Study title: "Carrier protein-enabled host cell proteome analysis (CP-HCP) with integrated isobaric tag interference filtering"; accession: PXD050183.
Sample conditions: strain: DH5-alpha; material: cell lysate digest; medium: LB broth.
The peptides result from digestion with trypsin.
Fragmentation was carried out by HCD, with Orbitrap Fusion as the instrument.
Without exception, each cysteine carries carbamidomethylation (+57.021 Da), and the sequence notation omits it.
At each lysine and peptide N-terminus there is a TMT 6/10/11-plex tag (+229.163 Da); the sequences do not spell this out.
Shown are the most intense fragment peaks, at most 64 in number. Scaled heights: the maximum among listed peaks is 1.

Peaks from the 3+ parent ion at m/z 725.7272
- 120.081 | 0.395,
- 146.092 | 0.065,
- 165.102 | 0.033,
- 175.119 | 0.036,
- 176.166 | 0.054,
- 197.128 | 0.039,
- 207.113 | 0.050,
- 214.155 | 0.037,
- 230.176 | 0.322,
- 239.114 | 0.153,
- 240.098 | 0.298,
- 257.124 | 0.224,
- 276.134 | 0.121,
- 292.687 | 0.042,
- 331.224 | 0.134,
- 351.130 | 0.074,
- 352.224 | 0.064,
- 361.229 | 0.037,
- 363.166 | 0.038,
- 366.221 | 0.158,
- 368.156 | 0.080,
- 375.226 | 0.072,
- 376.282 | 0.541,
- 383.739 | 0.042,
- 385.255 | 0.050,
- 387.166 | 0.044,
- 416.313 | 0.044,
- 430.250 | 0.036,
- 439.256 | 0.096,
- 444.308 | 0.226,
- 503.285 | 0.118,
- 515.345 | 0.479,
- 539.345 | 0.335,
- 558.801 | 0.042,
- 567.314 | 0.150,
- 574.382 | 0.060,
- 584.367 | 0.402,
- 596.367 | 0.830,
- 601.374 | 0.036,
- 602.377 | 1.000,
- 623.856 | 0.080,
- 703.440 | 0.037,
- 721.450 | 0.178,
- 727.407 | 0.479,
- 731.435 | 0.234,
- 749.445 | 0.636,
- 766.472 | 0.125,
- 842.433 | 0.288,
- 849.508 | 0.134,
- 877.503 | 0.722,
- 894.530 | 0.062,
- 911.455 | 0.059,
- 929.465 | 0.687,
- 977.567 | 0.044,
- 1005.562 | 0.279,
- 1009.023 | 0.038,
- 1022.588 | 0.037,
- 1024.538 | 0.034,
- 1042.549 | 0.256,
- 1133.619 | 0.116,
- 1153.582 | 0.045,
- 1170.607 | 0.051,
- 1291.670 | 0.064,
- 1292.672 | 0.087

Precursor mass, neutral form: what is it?
Evaluating 3 × (m/z − 1.00728) gives 2174.160 Da.

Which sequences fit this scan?
TIASFQQQLSDMGYK (prob. 0.99)

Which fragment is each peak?
b4+ at 602.377, y3+ at 596.367, b6+ at 877.503, y6+ at 929.465, b5+ at 749.445, y1+ at 376.282, b3+ at 515.345, y4+ at 727.407, b4-H2O+ at 584.367, Imm-F at 120.081, y2+ at 539.345, y5+ at 842.433, b7+ at 1005.562, y7+ at 1042.549, b5-H2O+ at 731.435, b2+ at 444.308, int(QQ) at 257.124, a5+ at 721.450, a6+ at 849.508, b1+ at 331.224, int(FQ) at 276.134, b8+ at 1133.619, a4+ at 574.382, y6-H2O+ at 911.455, y8+ at 1170.607, y8-NH3+ at 1153.582, a7+ at 977.567, a2+ at 416.313, int(SFQ) at 363.166, y7-H2O+ at 1024.538

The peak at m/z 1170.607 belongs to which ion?
The peak at m/z 1170.607 is the ion y8+, which here means the last 8 residues (QLSDMGYK), charge 1+.

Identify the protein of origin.
Isocitrate lyase (aceA, P0A9G6), residues 332 to 346.

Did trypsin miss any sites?
Zero missed sites.

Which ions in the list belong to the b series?
b1, b2, b3, b4, b5, b6, b7 and b8.